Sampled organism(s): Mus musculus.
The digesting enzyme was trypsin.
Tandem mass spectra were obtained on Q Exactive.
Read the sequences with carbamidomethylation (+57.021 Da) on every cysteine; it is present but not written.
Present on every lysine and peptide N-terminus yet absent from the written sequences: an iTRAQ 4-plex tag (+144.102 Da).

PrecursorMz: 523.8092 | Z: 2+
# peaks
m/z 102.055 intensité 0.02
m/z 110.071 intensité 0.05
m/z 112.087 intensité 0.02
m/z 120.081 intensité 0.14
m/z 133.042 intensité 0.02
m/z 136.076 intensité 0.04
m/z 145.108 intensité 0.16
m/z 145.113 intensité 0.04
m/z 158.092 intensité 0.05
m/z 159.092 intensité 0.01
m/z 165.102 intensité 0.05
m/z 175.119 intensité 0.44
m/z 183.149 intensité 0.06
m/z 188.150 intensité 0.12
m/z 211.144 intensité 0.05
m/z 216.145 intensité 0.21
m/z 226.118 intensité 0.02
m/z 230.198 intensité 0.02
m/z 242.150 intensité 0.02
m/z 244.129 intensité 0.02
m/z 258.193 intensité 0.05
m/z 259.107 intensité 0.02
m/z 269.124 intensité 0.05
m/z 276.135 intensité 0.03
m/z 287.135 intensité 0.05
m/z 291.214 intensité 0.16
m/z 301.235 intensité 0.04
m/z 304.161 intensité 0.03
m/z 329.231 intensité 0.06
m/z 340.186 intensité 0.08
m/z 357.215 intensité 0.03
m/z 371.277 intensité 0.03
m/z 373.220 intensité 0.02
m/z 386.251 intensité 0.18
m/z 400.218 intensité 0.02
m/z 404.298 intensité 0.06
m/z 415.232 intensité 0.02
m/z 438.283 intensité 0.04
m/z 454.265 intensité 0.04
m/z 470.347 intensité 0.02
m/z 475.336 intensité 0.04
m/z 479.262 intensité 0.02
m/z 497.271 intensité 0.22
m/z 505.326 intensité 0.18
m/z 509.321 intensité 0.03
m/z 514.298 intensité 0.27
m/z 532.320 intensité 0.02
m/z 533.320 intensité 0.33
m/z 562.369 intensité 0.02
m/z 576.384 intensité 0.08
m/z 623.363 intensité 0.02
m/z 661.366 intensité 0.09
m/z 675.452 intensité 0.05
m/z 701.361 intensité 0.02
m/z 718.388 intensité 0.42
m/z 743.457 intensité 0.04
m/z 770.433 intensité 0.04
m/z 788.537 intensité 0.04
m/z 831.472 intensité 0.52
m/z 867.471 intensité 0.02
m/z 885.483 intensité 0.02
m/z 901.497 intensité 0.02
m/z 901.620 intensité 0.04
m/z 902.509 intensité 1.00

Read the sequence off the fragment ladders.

At charge 2+, a precursor m/z of 523.8092 gives a neutral mass of 1045.604 Da.

y ladder (C-terminus first), start = water + proton (19.018):
y1 175.119: +156.101 = R
y2 304.161: +129.042 = E
y4 514.298: +210.137 = perhaps L/I + P (order unknown)
y5 661.366: +147.068 = F
y6 718.388: +57.022 = G
y7 831.472: +113.084 = L/I
How far from the last y ion to MH+? 215.14 = A with the terminal +144.10

Start at 1.007 (a proton) and follow the b series from the N-terminus:
b1 216.145: +215.138 = A with the terminal +144.10
b2 329.231: +113.086 = L/I
b3 386.251: +57.020 = G
b4 533.320: +147.069 = F
b6 743.457: +210.137 = perhaps L/I + P (order unknown)
From: last b ion; to: whole peptide (MH+ - H2O); difference: 285.14 = perhaps E + R, or V + W (order unknown)

Combined: ALGF[gap 210.137]ER. These steps give only the mass of each gap. L = Leu or Ile.

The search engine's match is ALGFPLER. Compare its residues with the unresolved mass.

PL accounts for the 210.137 gap (calc. 210.137).
The whole peptide comes to 1045.604 Da, against 1045.604 measured.

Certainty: 0.99
Marked peaks: 102.055 -> Imm-E; 112.087 -> Imm-R-NH3; 120.081 -> Imm-F; 145.108 -> whole tag; 158.092 -> y1-NH3; 175.119 -> y1; 183.149 -> internal PL-CO; 188.150 -> a1; 211.144 -> internal PL; 216.145 -> b1; 287.135 -> y2-NH3; 301.235 -> a2; 304.161 -> y2; 329.231 -> b2; 340.186 -> internal PLE; 386.251 -> b3; 400.218 -> y3-NH3; 415.232 -> internal LGFP; 497.271 -> y4-NH3; 505.326 -> a4; 514.298 -> y4; 533.320 -> b4; 661.366 -> y5; 701.361 -> y6-NH3; 718.388 -> y6; 743.457 -> b6; 831.472 -> y7